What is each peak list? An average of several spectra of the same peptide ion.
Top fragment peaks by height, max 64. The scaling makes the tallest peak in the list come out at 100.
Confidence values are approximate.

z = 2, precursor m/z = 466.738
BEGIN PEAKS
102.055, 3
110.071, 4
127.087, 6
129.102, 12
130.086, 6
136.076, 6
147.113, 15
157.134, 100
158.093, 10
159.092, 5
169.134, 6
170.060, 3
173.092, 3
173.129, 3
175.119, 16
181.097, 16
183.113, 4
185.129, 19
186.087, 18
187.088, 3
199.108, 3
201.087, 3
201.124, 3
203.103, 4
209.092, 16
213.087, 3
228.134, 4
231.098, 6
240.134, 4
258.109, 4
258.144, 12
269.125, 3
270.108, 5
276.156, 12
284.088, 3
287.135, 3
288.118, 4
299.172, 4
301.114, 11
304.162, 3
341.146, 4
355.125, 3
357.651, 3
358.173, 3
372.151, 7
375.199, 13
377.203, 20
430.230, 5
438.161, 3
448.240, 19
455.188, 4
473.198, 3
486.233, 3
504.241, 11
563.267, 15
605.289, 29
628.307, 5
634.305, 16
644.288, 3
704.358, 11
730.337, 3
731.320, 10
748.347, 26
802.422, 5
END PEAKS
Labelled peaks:
147.113  y(1)
276.156  y(2)
377.203  y(3)
448.240  y(4)
563.267  y(5)
634.305  y(6)
748.347  y(7)
185.129  b(2)
299.172  b(3)
129.102  y(1)-H2O
130.086  y(1)-NH3
258.144  y(2)-H2O
430.230  y(4)-H2O
730.337  y(7)-H2O
731.320  y(7)-NH3
157.134  a(2)
158.093  int. NA-CO
173.092  int. AT
186.087  int. NA
203.103  int. TE-CO
213.087  int. TE-H2O
228.134  int. LN
231.098  int. TE
258.109  int. ADA
270.108  int. DAT-H2O
288.118  int. DAT
301.114  int. NAD
372.151  int. NADA
102.055  imm. E
187.088  int. NA isotope
ID: ALNADATEK, 99%
Mods: none
Bond coverage: 7 of 8
Protein: Carbamoyl phosphate synthase large chain (carB, P00968)
Order taken from the database: A1-L2

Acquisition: Source species: Escherichia coli. These are HCD spectra.